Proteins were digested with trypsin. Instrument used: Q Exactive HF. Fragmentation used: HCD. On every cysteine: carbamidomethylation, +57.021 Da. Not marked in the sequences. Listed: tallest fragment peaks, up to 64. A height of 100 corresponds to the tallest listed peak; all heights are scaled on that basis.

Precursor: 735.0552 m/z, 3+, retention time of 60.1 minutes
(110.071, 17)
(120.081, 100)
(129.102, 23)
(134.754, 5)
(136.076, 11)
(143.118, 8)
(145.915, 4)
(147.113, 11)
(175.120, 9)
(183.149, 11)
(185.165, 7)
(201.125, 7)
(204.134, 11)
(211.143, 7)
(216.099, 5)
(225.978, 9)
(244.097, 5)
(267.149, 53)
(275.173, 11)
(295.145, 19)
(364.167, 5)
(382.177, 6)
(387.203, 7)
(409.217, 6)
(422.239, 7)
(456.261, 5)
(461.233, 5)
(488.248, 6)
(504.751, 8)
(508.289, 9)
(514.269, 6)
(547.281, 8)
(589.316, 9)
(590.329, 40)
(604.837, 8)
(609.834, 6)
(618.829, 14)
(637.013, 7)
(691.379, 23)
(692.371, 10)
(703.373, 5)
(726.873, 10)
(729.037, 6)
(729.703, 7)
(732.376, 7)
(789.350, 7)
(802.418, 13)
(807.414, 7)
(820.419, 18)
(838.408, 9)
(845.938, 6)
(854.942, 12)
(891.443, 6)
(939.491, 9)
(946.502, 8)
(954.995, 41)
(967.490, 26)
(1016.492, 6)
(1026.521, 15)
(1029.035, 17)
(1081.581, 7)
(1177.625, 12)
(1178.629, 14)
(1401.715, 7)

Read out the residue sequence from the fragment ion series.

Neutral mass 2202.144 Da (precursor m/z 735.0552, 3+).

y ions, from the C-terminus, starting at water plus a proton (19.018):
y1 147.113: +128.095 = K
y2 204.134: +57.021 = G
y3 275.173: +71.039 = A
y4 422.239: +147.066 = F
y6 590.329: +168.090 = a gap (could be A + P, in either order)
y7 691.379: +101.050 = T
y8 820.419: +129.040 = E
y9 967.490: +147.071 = F
y11 1177.625: +210.135 = a gap (could be L/I + P, in either order)
y13 1401.715: +224.090 = a gap (could be H + S, in either order)
From the last y ion to the whole peptide (MH+): 801.44 = a stretch that the mass alone does not identify

From a start of one proton (1.007), the b ions read from the N-terminal end:
b2 295.145: +294.138 = tentatively F + F
b3 382.177: +87.032 = S
b? 802.418: +420.241 = a stretch that the mass alone does not identify
b? 939.491: +137.073 = H
b? 1026.521: +87.030 = S

These singly charged ions give only part of the sequence: [gap 294.138]S[gap 420.241]HS[gap 210.135]FET[gap 168.090]FAGK.

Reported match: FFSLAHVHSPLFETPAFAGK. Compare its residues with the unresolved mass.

FF accounts for the 294.138 gap (calc. 294.137).
LAHV accounts for the 420.241 gap (calc. 420.249).
PL accounts for the 210.135 gap (calc. 210.137).
PA accounts for the 168.090 gap (calc. 168.090).
Peptide mass: 2202.126 Da (calculated).

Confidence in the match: high
What each peak is: 147.113 = y1; 204.134 = y2; 275.173 = y3; 422.239 = y4; 590.329 = y6; 691.379 = y7; 820.419 = y8; 967.490 = y9; 1177.625 = y11; 589.316 = y11++; 1401.715 = y13; 854.942 = y16++; 954.995 = y18++; 295.145 = b2; 382.177 = b3; 802.418 = b7; 939.491 = b8; 1026.521 = b9; 618.829 = b11++; 692.371 = b12++; 807.414 = b14++; 891.443 = b16++; 1029.035 = b19++; 129.102 = y1-H2O; 845.938 = y16-H2O++; 946.502 = y18-NH3++; 364.167 = b3-H2O; 461.233 = b8-H2O++; 504.751 = b9-H2O++; 609.834 = b11-H2O++; 267.149 = a2; 729.037 = p-H2O+++; 183.149 = internal PL-CO; 201.125 = internal SL; 211.143 = internal PL; 387.203 = internal PAFA; 409.217 = internal SLAH; 110.071 = immonium H; 120.081 = immonium F; 1178.629 = y11 isotope